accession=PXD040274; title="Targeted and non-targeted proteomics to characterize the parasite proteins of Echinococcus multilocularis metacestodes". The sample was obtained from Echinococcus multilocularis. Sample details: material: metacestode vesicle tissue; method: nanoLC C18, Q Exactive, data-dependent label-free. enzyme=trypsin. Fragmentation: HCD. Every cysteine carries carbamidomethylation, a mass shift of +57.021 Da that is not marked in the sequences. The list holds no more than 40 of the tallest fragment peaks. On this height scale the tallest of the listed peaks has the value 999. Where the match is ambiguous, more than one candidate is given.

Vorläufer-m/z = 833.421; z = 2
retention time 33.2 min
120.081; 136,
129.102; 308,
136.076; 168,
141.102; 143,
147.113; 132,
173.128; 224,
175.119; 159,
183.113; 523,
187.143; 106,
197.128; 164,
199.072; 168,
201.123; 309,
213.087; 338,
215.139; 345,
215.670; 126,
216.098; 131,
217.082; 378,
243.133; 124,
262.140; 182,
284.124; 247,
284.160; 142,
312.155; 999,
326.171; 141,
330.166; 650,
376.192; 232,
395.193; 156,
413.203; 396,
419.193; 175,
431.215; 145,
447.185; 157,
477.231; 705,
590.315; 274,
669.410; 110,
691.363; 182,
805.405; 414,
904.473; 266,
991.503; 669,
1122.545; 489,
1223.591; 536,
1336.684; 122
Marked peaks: 312.16 is b3-H2O; 477.23 is y4; 991.50 is y9; 330.17 is b3; 1223.59 is y11; 183.11 is b2-H2O; 1122.55 is y10; 805.41 is y7; 217.08 is int SE; 215.14 is int LT; 201.12 is b2; 129.10 is y1-H2O; 590.32 is y5; 904.47 is y8; 173.13 is a2; 262.14 is y2; 691.36 is y6; 419.19 is int TMSV; 199.07 is int SE-H2O; 197.13 is int LT-H2O; 431.22 is int SELT; 147.11 is y1; 216.10 is int NT; 243.13 is int EL; 1336.68 is y12; 187.14 is int LT-CO
Candidates:
- ISELTMSVNTLTNDK | 0.99
Calculated monoisotopic mass: 1664.8291 Da
Bond coverage: 12 of 14
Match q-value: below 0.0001
Source protein: Paramyosin (EmuJ_000763300, A0A068YCY6)
Position in protein: 626-640